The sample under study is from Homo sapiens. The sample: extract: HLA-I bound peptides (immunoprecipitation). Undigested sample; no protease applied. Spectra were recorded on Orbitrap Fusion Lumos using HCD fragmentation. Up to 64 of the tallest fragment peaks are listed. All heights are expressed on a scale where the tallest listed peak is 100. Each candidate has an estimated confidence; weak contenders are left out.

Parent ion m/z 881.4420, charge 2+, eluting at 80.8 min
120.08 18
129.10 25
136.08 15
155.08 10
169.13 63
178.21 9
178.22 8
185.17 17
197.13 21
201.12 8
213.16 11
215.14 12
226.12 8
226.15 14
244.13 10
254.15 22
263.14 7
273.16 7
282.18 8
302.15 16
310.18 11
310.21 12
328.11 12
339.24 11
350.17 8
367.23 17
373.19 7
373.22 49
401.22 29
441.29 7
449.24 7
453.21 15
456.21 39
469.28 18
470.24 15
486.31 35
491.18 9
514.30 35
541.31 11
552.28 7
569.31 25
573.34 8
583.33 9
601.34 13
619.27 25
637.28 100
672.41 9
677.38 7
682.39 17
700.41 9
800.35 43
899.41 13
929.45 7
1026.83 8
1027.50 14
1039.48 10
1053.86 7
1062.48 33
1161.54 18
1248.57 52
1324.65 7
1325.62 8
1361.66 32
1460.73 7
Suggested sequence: FGPVLSVYVYPDDKY
Confidence in the match: 0.99
Mods: none | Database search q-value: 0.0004 | Protein: Delta-1-pyrroline-5-carboxylate dehydrogenase, mitochondrial (ALDH4A1, P30038) | Location: 449-463 | Species: Homo sapiens | Measured neutral mass: 1760.869 Da | Order not shown by the fragments: F1-P3, P11-D13, K14-Y15
Interpreted peaks: 310.18: y2, 637.28: y5, 800.35: y6, 899.41: y7, 1062.48: y8, 1161.54: y9, 1248.57: y10, 1361.66: y11, 1460.73: y12, 302.15: b3, 401.22: b4, 514.30: b5, 601.34: b6, 700.41: b7, 619.27: y5-18, 583.33: b6-18, 682.39: b7-18, 373.22: a4, 486.31: a5, 573.34: a6, 672.41: a7, 155.08: int GP, 169.13: int PV-28, 185.17: int VL-28, 197.13: int PV, 201.12: int LS, 213.16: int VL, 244.13: int DK, 254.15: int GPV, 263.14: int VY, 310.21: int PVL, 328.11: int PDD, 350.17: int SVY, 367.23: int GPVL, 449.24: int SVYV, 456.21: int PDDK, 491.18: int YPDD, 120.08: imm. F, 136.08: imm. Y